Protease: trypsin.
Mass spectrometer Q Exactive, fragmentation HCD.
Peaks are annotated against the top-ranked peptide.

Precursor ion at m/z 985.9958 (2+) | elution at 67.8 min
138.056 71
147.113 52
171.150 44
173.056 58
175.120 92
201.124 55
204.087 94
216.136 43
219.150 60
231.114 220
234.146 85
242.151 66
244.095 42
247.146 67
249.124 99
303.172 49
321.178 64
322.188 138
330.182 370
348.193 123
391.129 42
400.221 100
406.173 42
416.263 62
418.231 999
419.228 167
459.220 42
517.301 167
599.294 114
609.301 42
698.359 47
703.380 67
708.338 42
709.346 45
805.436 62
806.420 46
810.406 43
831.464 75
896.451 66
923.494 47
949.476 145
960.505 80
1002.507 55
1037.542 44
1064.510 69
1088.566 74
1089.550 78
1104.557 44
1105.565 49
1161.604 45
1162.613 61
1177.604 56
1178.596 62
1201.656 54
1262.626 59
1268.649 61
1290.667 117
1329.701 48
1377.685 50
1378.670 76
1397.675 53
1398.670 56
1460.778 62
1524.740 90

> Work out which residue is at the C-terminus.
K, lysine.

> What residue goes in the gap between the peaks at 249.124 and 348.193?
The residue mass of valine (V) is 99.068, which matches the gap of 99.069.

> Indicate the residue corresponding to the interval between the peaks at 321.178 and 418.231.
With a residue mass of 97.053, proline (P) matches the gap of 97.053.

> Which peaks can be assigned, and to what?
[(147.113, "y1"), (201.124, "int(TV)"), (216.136, "y2-H2O"), (219.150, "int(VF-CO)"), (231.114, "b2-H2O"), (234.146, "y2"), (247.146, "int(VF)"), (249.124, "b2"), (321.178, "y3"), (330.182, "b3-H2O"), (348.193, "b3"), (400.221, "y4-H2O"), (418.231, "y4"), (517.301, "y5"), (703.380, "y6"), (810.406, "b7"), (1161.604, "y11"), (1162.613, "y11 13C"), (1524.740, "y14")]

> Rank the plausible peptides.
FTVVFDTGSSNLWVPSSK
Probability correct: 0.99
Other possibilities: none found

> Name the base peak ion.
The m/z 418.231 peak is y4, meaning the last 4 residues (PSSK), charge 1+.

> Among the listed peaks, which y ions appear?
y1, y2, y3, y4, y5, y6, y11 and y14.